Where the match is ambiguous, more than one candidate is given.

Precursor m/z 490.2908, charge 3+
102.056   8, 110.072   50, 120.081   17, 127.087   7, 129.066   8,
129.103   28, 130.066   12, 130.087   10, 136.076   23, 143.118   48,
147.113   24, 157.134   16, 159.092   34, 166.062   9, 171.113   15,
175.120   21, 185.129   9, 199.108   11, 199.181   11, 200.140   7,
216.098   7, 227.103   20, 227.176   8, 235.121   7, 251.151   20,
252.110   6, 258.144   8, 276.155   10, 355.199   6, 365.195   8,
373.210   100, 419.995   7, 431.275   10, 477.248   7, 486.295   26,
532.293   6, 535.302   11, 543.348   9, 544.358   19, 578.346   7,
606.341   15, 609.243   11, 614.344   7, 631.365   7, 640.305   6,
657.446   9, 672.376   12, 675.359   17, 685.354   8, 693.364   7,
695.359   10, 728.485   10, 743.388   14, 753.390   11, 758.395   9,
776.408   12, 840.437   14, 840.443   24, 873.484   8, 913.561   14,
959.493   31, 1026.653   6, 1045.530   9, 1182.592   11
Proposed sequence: TNQVLGQALLAK(cam)R
Estimated confidence: 40%
Precursor neutral mass: 1467.851 Da
Annotation: 175.120 -> y1; 216.098 -> b2; 431.275 -> y3; 544.358 -> y4; 657.446 -> y5; 728.485 -> y6; 913.561 -> y8; 1026.653 -> y9

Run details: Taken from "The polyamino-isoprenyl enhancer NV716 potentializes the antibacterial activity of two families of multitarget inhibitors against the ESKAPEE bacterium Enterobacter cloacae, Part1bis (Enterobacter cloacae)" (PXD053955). The sample originates from Enterobacter cloacae. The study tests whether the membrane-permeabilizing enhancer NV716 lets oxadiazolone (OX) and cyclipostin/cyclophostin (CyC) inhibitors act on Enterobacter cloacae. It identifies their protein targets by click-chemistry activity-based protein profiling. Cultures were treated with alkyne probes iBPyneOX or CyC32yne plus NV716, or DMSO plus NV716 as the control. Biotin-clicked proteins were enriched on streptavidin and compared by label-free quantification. Recorded for this sample: strain: ATCC 23355; material: cell lysate; extract: streptavidin enrichment of click-labelled proteins. Proteins were digested with trypsin. Instrument of acquisition: Q Exactive Plus. Where isotope peaks gave a fragment's charge, it was converted to its singly charged m/z.